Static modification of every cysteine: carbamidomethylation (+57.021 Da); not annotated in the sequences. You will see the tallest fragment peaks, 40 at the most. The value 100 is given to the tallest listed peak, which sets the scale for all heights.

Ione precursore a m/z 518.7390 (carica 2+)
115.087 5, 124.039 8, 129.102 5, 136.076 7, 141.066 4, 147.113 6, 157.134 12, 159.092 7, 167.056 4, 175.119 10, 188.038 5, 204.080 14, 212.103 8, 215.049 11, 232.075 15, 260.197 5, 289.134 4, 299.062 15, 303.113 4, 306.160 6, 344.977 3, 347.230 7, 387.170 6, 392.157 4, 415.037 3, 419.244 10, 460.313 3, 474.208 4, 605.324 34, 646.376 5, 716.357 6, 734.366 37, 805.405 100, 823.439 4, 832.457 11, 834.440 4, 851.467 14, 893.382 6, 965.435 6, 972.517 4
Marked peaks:
  175.119 y1
  306.160 y2
  419.244 y3
  605.324 y4
  734.366 y5
  805.405 y6
  965.435 y7
  232.075 b2
  303.113 b3
  289.134 y2-NH3
  716.357 y5-H2O
  204.080 a2
  387.170 int AEW
  159.092 Imm-W
Matches:
- ACAEWLMR, probability 0.99
Modified residues: only the fixed ones | Calculated mass: 1035.4630 Da | Cleavages seen: 7 of 7 | Residues whose order the peaks leave open: none

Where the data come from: Recorded for this sample: organism: Cuerna striata; material: spermatostyles (pooled from several males); extract: SDS-PAGE gel slice, in-gel tryptic digest; fraction: gel slice 4. The protease used was trypsin. Note that the instrument was Orbitrap Fusion Lumos.